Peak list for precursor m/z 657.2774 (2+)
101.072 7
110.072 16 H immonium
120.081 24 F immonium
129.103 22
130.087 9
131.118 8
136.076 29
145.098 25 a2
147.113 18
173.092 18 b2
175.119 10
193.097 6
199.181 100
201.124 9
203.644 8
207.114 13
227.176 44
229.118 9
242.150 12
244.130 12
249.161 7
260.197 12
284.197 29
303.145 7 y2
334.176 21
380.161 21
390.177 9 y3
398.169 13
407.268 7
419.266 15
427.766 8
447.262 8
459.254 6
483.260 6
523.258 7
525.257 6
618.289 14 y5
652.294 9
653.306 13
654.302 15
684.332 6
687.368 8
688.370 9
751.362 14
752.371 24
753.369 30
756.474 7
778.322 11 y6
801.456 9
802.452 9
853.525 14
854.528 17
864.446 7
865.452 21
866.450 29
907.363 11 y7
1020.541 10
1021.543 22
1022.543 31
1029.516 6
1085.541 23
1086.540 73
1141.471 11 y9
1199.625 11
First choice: TASFEC(+57.02)EVSHF
Estimated confidence: 0.90
Alternatives: -
PTMs: carbamidomethylation on C6 | Matched intensity: 14% | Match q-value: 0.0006 | Taxon: Homo sapiens | Measured neutral mass: 1312.540 Da | Peptide ends: one end was not made by the enzyme

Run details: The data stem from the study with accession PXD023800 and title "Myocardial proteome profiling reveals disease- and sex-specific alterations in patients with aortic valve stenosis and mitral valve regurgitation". organism=Homo sapiens. For digestion, trypsin was used. MS/MS fragmentation: HCD.